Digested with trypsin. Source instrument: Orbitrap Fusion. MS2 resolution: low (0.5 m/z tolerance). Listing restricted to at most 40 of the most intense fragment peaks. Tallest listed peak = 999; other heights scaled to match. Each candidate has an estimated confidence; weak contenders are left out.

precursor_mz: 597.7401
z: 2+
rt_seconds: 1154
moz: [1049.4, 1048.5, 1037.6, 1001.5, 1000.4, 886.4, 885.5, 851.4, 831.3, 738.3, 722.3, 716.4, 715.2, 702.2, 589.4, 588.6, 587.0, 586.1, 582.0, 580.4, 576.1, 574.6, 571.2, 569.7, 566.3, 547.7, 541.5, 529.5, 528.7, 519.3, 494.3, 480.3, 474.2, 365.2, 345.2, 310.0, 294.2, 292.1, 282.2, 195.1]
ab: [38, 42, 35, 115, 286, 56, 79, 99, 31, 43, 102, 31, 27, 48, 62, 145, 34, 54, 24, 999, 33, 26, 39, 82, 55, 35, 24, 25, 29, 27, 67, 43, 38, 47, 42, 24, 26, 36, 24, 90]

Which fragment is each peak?
195.1 b2
282.2 a3
292.1 b3-H2O
310.0 b3
480.3 y4
569.7 y9^2+
588.6 parent-H2O^2+
715.2 b6
738.3 y6
885.5 y7
886.4 y7 M+1
1000.4 y8
1001.5 y8 M+1
1048.5 b9

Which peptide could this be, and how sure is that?
GHDFEESMDK 0.99